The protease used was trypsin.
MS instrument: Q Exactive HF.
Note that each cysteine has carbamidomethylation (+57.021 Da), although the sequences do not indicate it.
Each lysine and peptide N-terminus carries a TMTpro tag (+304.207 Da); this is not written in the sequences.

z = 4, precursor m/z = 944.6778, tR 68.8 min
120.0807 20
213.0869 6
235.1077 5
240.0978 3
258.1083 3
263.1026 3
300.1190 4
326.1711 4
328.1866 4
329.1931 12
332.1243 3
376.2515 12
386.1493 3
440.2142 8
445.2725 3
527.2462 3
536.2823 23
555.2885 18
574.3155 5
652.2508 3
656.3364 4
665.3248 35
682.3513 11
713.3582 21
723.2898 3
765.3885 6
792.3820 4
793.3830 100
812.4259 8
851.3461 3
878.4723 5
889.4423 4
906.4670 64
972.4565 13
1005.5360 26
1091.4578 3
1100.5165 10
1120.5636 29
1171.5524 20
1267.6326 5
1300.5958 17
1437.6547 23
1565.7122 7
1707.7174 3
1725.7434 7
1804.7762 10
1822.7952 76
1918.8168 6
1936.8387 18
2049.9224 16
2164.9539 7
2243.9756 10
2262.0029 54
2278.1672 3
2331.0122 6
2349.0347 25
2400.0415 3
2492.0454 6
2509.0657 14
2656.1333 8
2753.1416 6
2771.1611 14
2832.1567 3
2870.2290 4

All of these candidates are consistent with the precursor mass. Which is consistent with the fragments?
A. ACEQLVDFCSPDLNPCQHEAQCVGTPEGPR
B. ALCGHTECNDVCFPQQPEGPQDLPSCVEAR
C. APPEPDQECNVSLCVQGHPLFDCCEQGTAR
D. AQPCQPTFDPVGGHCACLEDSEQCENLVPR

ACEQLVDFCSPDLNPCQHEAQCVGTPEGPR, choice A. The counts of b and y ions that match are 30 for A, 2 for B, 1 for C and 3 for D.

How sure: 99%
Identified fragments:
b4: 793.3830
y16: 1822.7952
b5: 906.4670
y20: 2262.0029
b3: 665.3248
b7: 1120.5636
b6: 1005.5360
y21: 2349.0347
b2: 536.2823
y13: 1437.6547
y7: 713.3582
y11: 1171.5524
F immonium: 120.0807
y5: 555.2885
y17: 1936.8387
y12: 1300.5958
y18: 2049.9224
y22: 2509.0657
y24: 2771.1611
y9: 972.4565
b1: 376.2515
y3: 329.1931
y16-H2O: 1804.7762
y20-H2O: 2243.9756
y10: 1100.5165
y23: 2656.1333
y8: 812.4259
int. PDLN: 440.2142
y19: 2164.9539
y14: 1565.7122
y15: 1725.7434
a4: 765.3885
int. PD: 213.0869
y24-H2O: 2753.1416
y21-H2O: 2331.0122
y22-NH3: 2492.0454
y17-H2O: 1918.8168
a5: 878.4723
b8: 1267.6326
int. DF-CO: 235.1077
int. PDL: 326.1711
y25: 2870.2290
int. LVD: 328.1866
int. SPD: 300.1190
y6: 656.3364
b5-NH3: 889.4423
int. EQ-H2O: 240.0978
int. PCQHE: 652.2508
int. PCQ: 386.1493
int. EQ: 258.1083
int. PCQHEA: 723.2898
int. DF: 263.1026